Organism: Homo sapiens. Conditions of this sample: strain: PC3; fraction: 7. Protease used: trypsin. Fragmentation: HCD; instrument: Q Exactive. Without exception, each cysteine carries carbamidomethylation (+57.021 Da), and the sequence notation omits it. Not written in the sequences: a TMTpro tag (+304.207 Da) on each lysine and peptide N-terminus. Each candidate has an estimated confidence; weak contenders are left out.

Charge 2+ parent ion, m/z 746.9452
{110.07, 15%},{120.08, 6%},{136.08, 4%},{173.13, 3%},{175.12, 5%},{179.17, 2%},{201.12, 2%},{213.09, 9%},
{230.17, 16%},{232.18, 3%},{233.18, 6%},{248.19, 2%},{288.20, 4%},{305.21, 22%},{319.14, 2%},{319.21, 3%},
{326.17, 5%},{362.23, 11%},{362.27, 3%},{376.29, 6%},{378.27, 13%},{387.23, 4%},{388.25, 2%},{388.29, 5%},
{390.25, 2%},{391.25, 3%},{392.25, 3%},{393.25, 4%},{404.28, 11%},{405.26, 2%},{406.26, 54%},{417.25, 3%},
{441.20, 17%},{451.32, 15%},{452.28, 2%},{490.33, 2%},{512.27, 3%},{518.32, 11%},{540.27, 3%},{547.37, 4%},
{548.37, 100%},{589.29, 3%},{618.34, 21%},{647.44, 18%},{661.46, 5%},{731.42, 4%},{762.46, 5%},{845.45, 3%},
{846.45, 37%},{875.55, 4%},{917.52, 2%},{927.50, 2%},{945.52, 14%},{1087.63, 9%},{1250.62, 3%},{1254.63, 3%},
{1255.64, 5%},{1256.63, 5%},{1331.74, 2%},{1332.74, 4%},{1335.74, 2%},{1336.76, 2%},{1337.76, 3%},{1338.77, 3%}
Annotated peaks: 451.32 -> y1, 548.37 -> y2, 647.44 -> y3, 762.46 -> y4, 875.55 -> y5, 1087.63 -> y7, 406.26 -> b1, 618.34 -> b3, 731.42 -> b4, 846.45 -> b5, 945.52 -> b6, 378.27 -> a1, 917.52 -> a6, 213.09 -> internal-PD, 326.17 -> internal-PDI, 441.20 -> internal-PDID, 540.27 -> internal-PDIDV, 305.21 -> cleaved tag
Assignment: TPDIDVPK
Confidence: confident, 99%
Modified residues: only the fixed ones
Formula: C55[13C]14H115N11[15N]4O20
Precursor mass error: -2.4 ppm
Bond coverage: 6 of 7
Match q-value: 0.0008
From protein: WD repeat-containing protein 44 (WDR44, Q5JSH3)
Taxon: Homo sapiens
Precursor neutral mass: 1491.876 Da
Residues whose order the peaks leave open: P2-D3